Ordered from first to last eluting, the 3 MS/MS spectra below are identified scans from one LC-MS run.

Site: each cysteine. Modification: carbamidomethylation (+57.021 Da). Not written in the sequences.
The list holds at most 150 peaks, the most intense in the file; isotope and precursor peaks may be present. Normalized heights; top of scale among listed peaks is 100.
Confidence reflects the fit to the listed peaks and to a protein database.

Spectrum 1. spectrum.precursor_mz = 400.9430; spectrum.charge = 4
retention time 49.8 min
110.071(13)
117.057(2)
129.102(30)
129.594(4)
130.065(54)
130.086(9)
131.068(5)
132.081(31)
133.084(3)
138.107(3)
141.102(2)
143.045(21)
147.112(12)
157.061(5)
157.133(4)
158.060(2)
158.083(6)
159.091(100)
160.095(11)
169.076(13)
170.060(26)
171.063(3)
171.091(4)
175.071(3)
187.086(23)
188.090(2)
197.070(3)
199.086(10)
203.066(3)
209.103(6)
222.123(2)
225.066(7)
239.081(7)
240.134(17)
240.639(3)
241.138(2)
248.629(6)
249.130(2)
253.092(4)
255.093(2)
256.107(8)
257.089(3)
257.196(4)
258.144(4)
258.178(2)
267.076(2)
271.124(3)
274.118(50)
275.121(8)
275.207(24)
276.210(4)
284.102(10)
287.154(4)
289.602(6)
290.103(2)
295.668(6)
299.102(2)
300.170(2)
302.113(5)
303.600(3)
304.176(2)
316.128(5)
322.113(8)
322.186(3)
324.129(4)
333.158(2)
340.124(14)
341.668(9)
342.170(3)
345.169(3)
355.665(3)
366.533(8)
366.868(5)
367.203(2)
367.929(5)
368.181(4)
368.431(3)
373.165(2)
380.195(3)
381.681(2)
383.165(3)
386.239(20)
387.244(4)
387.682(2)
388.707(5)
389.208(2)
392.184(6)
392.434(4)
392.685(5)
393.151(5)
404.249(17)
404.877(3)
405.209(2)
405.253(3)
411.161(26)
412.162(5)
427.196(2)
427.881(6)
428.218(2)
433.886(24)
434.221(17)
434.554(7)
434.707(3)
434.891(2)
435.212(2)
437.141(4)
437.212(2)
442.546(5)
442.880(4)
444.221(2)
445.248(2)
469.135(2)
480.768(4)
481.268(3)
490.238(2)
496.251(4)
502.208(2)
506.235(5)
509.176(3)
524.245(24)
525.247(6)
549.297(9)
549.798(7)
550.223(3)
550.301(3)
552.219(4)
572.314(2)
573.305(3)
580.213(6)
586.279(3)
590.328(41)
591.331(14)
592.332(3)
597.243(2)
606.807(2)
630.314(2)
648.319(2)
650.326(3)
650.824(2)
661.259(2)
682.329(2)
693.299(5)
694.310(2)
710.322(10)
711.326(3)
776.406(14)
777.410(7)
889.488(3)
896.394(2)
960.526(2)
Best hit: DWSDHALWWEKK
Match probability: 99%
Modified residues: none | Molecular formula: C76H101N19O20 | Monoisotopic mass: 1599.7470 Da | Matched intensity: 60% | Residues the ladder does not order: D1-W2
Peak annotations: W immonium (159.091), a2 (274.118), y4 (590.328), y1-H2O (129.102), internal SDHA (411.161), y10 3+ (433.886), y2 (275.207), y3-H2O (386.239), y3 (404.249), y10 3+ 13C (434.221), internal EK-H2O (240.134), internal SDH (340.124), y5 (776.406), y4 13C (591.331), H immonium (110.071), y1 (147.112), W immonium 13C (160.095), b2-H2O (284.102), y8 2+ (549.297), y1-NH3 (130.086), a2 13C (275.121), internal SDH-H2O (322.113), y8 3+ (366.533), y10 3+ 13C2 (434.554), y8 2+ 13C (549.798), y5 13C (777.410), y4 2+ (295.668), internal HA (209.103), internal WE (316.128), b2 (302.113), y5 2+ (388.707), y8 3+ 13C (366.868), internal SDHA 13C (412.162), y3-H2O 13C (387.244), y7 2+ (480.768), y2-H2O (257.196), internal DH (253.092), y2-NH3 2+ (129.594), internal EK (258.144), internal DHA (324.129), y2 13C (276.210), y4-NH3 2+ (287.154), y5-NH3 2+ (380.195), y8 2+ 13C2 (550.301), y3 13C (405.253), y9 3+ (404.877), y6 (889.488), internal WW-CO (345.169), y10 2+ (650.326), internal SD (203.066), y4-NH3 (573.305), internal SD-CO (175.071), internal HAL (322.186), y7 2+ 13C (481.268), y4 13C2 (592.332), y2 2+ (138.107), y5 2+ 13C (389.208), y9 2+ (606.807), y4-H2O (572.314), internal WW (373.165), y10 2+ 13C (650.824), y7 (960.526), internal EK-H2O 13C (241.138), internal WEK (444.221), y2-NH3 (258.178), y8 3+ 13C2 (367.203), internal DHAL (437.212), y10 3+ 13C3 (434.891), internal WWE (502.208), y6 2+ (445.248), internal LW (300.170), y9 3+ 13C (405.209)

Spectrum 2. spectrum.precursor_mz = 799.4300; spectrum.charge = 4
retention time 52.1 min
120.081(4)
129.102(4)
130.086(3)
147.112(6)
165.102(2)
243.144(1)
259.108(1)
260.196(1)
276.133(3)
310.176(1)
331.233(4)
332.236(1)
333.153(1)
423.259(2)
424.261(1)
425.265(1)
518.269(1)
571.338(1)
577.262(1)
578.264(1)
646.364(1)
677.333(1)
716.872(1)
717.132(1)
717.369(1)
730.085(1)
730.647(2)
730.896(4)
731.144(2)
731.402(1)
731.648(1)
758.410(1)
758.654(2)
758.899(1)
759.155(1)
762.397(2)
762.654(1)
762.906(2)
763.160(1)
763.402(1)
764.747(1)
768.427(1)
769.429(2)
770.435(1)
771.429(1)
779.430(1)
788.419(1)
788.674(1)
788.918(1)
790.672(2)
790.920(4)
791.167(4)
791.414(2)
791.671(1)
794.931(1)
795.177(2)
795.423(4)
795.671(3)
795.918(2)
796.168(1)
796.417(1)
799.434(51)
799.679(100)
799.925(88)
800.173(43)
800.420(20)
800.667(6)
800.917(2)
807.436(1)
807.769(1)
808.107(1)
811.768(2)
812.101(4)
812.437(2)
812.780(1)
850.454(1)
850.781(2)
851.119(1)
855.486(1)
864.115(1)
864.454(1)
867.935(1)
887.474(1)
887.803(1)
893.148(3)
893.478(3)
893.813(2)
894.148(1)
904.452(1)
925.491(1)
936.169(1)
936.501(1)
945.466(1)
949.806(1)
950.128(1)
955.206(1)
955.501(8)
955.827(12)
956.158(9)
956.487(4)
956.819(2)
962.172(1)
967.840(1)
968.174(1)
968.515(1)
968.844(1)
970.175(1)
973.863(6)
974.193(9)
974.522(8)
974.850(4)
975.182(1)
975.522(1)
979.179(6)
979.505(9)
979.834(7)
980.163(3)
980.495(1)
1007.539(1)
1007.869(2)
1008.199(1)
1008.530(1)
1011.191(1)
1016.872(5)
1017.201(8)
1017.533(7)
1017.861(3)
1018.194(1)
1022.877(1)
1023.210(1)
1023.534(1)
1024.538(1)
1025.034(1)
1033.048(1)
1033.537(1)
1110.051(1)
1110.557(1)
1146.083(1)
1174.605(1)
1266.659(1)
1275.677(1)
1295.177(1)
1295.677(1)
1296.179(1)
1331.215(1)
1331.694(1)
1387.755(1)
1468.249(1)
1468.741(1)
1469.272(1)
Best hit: FQGGKKEELIGIAYNRLIRMDASTGDAIK
Match probability: 90%
Modified residues: none | Molecular formula: C140H232N40O43S | Monoisotopic mass: 3193.6918 Da | Matched intensity: 77% | Residues the ladder does not order: F1-Q2, G4-K5, G11-D21, A22-D26
Peak annotations: precursor 4+ 13C (799.679), precursor 4+ 13C2 (799.925), precursor 4+ (799.434), precursor 4+ 13C3 (800.173), b27 3+ 13C (979.505), y27 3+ 13C (974.193), b28 3+ 13C (1017.201), b26 3+ (955.501), y27 3+ 13C2 (974.522), b27 3+ 13C2 (979.834), b28 3+ 13C2 (1017.533), y27 3+ (973.863), b27 3+ (979.179), y1 (147.112), b28 3+ (1016.872), y27 4+ 13C (730.896), F immonium (120.081), precursor-NH3 4+ 13C (795.423), y27 3+ 13C3 (974.850), b21 3+ 13C (812.101), y3 (331.233), y1-H2O (129.102), precursor-NH3 4+ 13C2 (795.671), y1-NH3 (130.086), b27 3+ 13C3 (980.163), y24 3+ 13C (893.478), b2 (276.133), b28 3+ 13C3 (1017.861), y24 3+ (893.148), y27 4+ (730.647), precursor-NH3 4+ (795.177), y24 3+ 13C2 (893.813), y27 4+ 13C2 (731.144), b21 3+ (811.768), y8 (762.397), precursor-NH3 4+ 13C3 (795.918), y23 3+ 13C (850.781), b21 3+ 13C2 (812.437), y23 3+ (850.454), y23 3+ 13C2 (851.119), b2-NH3 (259.108), b14-H2O 2+ (758.899), y2 (260.196), y24 3+ 13C3 (894.148), precursor-H2O 4+ (794.931), b18-NH3 2+ (1007.539), b27 2+ 13C (1468.741), y19-NH3 2+ (1024.538), b3 (333.153), y22 3+ 13C (807.769), y22 3+ (807.436), b6 (646.364), b5 (518.269), y3 13C (332.236), y22 3+ 13C2 (808.107), y5-H2O 2+ (243.144), y19-NH3 2+ 13C (1025.034), b8 (904.452), b27 2+ (1468.249), y19 2+ (1033.048)

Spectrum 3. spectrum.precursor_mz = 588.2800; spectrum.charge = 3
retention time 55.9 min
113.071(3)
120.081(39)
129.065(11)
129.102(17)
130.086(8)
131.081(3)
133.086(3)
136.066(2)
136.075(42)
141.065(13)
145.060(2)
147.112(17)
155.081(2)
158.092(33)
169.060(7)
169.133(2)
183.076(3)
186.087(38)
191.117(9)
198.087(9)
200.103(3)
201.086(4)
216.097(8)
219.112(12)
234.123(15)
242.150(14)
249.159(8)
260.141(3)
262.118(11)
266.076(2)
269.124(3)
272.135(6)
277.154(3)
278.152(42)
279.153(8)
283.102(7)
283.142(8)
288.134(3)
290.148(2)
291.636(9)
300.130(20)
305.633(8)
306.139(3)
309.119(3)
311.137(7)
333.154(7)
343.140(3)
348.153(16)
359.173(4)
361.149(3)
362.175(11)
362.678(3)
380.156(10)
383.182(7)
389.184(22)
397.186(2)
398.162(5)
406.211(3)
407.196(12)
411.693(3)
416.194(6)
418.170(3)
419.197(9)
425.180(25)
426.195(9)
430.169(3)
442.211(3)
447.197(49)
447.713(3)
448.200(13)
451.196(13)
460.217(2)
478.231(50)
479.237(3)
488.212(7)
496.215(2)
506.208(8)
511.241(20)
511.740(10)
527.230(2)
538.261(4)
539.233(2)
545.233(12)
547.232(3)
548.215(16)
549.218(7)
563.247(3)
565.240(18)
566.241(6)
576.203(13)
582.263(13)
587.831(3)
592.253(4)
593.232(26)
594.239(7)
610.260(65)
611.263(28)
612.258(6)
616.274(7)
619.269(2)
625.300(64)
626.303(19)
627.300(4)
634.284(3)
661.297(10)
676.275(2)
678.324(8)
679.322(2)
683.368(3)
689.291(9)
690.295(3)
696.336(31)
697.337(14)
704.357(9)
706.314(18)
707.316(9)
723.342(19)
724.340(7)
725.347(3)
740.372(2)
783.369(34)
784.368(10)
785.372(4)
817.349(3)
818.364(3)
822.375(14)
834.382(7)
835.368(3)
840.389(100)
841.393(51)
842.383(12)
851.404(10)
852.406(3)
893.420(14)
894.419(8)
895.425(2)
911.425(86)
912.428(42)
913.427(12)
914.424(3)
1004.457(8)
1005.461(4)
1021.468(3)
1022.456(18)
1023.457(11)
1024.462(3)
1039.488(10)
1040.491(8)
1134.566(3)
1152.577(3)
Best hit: NANFYLQAGSAFAEMK picked at isotope +1
Match probability: 90%
Modified residues: none | Molecular formula: C79H116N20O24S | Monoisotopic mass: 1760.8192 Da | Matched intensity: 81% | Residues the ladder does not order: N1-A2
Peak annotations: y8 (840.389), y9 (911.425), b5 (610.260), y5 (625.300), y8 13C (841.393), y4 (478.231), b4 (447.197), Y immonium (136.075), y2 (278.152), y9 13C (912.428), F immonium (120.081), b2 (186.087), y7 (783.369), a2 (158.092), y6 (696.336), b5 13C (611.263), b5-NH3 (593.232), internal NFY (425.180), y3-H2O (389.184), b3 (300.130), y10-H2O 2+ (511.241), b6 (723.342), y5 13C (626.303), y10-NH3 (1022.456), b6-NH3 (706.314), y1-H2O (129.102), y1 (147.112), internal FAE (348.153), internal NF-CO (234.123), y8-H2O (822.375), internal LQ (242.150), y6 13C (697.337), y9-H2O (893.420), b4 13C (448.200), a5 (582.263), y3 (407.196), internal AF (219.112), y9 13C2 (913.427), y10-NH3 13C (1023.457), internal NF (262.118), internal AG (129.065), b7 (851.404), y7 13C (784.368), y10-H2O 2+ 13C (511.740), y10 (1039.488), b6-NH3 13C (707.316), internal AGS-H2O (198.087), internal AF-CO (191.117), internal YL-CO (249.159), internal AGS (216.097), internal FY-CO (283.142), y10 13C (1040.491), y6-H2O (678.324), y1-NH3 (130.086), y9-H2O 13C (894.419), y2 13C (279.153), internal ANF (333.154), b3-NH3 (283.102), b5-NH3 13C (594.239), b7-NH3 (834.382), internal FY (311.137), y7-H2O 2+ (383.182), b6 13C (724.340), b2-NH3 (169.060), a3 (272.135), y5 13C2 (627.300), internal NFYL (538.261), internal AE (201.086), y7 13C2 (785.372), b5-H2O (592.253), y10-NH3 13C2 (1024.462), b7 13C (852.406), y8-H2O 2+ (411.693), y10-H2O (1021.468), internal AE-H2O (183.076), internal YL (277.154), y2-H2O (260.141), b6 13C2 (725.347), b4-NH3 (430.169), y9 13C3 (914.424), y11 (1152.577), y4 13C (479.237), internal QA (200.103), y11-H2O (1134.566), y4-H2O (460.217), internal AFA (290.148), y9-H2O 13C2 (895.425), internal ANFY (496.215), y6-H2O 13C (679.322), internal GS (145.060)

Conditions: The sample analysed here came from Homo sapiens. Enzymatic digestion was performed using trypsin. MS2 fragmentation method: HCD.